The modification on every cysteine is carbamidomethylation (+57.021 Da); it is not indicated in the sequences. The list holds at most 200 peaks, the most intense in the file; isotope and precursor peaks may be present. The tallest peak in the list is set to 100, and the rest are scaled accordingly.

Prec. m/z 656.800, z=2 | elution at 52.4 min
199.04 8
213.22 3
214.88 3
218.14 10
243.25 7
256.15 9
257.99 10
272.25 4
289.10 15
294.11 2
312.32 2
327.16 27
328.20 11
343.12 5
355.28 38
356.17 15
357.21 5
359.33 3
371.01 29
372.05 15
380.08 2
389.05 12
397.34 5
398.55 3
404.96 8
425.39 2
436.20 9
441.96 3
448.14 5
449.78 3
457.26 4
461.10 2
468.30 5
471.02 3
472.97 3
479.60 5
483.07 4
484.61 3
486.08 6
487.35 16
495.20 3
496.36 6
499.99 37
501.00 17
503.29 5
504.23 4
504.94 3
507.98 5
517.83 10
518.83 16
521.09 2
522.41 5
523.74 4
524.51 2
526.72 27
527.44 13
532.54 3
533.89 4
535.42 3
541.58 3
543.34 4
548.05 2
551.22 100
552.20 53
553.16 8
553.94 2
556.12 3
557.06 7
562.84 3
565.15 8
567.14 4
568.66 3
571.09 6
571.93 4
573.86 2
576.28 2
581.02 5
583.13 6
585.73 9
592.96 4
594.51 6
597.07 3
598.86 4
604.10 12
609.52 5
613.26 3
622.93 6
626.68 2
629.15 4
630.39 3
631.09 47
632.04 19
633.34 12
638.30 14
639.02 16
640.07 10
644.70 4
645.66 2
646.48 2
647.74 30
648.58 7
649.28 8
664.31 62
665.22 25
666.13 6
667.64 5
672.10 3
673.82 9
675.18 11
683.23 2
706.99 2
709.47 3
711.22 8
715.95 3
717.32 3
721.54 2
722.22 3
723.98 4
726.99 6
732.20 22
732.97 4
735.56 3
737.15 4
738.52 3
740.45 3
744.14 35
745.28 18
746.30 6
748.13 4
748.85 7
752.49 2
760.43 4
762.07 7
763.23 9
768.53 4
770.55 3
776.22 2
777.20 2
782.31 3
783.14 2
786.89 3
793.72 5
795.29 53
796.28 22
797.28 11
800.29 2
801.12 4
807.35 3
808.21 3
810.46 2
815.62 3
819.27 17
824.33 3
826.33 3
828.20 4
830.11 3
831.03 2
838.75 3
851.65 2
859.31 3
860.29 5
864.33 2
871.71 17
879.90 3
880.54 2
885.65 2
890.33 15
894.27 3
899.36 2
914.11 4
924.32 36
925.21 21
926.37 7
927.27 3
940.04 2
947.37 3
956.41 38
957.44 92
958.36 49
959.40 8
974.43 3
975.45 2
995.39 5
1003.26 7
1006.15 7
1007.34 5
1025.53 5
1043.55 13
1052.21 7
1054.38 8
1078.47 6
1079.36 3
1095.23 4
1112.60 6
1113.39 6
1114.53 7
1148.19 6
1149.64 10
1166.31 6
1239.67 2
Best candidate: EMQEMIDFAAK (prob. 99%)
Modified residues: none
Theoretical neutral mass: 1311.5839 Da
Intensity explained: 33%
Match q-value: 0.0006
Order not shown by the fragments: E1-M2, A10-K11
Ion assignments: 218.14 is y2 | 289.10 is y3 | 371.01 is b3-H2O | 389.05 is b3 | 436.20 is y4 | 499.99 is b4-H2O | 526.72 is y9^2 | 551.22 is y5 | 631.09 is b5-H2O | 632.04 is b5-H2O+i | 647.74 is precursor-H2O^2 | 664.31 is y6 | 665.22 is y6+i | 744.14 is b6-H2O | 745.28 is b6-H2O+i | 795.29 is y7 | 796.28 is y7+i | 859.31 is b7-H2O | 924.32 is y8 | 925.21 is y8+i

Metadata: Digestion: trypsin. Method used for fragmentation: CID. Fragment m/z values are accurate only to about 0.5.